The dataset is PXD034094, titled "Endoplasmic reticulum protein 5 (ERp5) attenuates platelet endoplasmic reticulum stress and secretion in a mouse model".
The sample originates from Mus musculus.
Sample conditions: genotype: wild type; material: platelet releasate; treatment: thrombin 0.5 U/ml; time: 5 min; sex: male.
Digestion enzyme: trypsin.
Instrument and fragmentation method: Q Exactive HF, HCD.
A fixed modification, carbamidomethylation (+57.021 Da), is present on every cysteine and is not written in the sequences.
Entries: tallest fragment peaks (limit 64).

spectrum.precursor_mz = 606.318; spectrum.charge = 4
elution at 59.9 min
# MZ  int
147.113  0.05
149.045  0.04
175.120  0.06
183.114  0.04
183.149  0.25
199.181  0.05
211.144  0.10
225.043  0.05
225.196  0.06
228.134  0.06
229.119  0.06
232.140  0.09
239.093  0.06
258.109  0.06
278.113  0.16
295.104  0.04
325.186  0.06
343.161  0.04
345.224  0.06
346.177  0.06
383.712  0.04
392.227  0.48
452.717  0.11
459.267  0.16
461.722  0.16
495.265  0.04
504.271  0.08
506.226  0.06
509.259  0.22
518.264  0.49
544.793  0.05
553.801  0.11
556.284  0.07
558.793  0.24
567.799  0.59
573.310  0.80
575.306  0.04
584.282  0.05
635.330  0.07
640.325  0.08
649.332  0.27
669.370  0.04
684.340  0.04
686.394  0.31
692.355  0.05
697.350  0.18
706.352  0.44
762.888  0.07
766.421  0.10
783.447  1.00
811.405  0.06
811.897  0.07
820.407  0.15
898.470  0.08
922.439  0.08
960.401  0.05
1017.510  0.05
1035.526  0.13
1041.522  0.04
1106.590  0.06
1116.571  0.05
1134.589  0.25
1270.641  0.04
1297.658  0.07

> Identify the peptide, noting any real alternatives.
EGAIHREELVYNLDPLNNLGR (99%)

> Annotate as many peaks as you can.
[(175.12, "y1"), (183.15, "int PL-CO"), (211.14, "int PL"), (228.13, "int NL"), (229.12, "int LD"), (232.14, "y2"), (258.11, "b3"), (278.11, "int YN"), (325.19, "int PLN"), (343.16, "int NLD"), (345.22, "y3"), (383.71, "y7-NH3^2"), (392.23, "y7^2"), (452.72, "b8-H2O^2"), (459.27, "y4"), (461.72, "b8^2"), (506.23, "int YNLD"), (509.26, "b9-H2O^2"), (518.26, "b9^2"), (556.28, "y5-NH3"), (558.79, "b10-H2O^2"), (567.80, "b10^2"), (573.31, "y5"), (640.33, "b11-H2O^2"), (649.33, "b11^2"), (669.37, "y6-NH3"), (686.39, "y6"), (697.35, "b12-H2O^2"), (706.35, "b12^2"), (762.89, "b13^2"), (766.42, "y7-NH3"), (783.45, "y7"), (811.41, "b14-H2O^2"), (811.90, "b14-NH3^2"), (820.41, "b14^2"), (898.47, "y8"), (922.44, "b8"), (1017.51, "b9-H2O"), (1035.53, "b9"), (1106.59, "a10"), (1116.57, "b10-H2O"), (1134.59, "b10"), (1297.66, "b11")]

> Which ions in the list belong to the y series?
y1, y2, y3, y4, y5, y6, y7 and y8.

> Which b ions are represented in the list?
b3, b8, b9, b10, b11, b12, b13 and b14.

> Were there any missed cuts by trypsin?
1 found, after R6.

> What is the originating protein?
Complement C4-B (C4b, P01029), residues 932 to 952.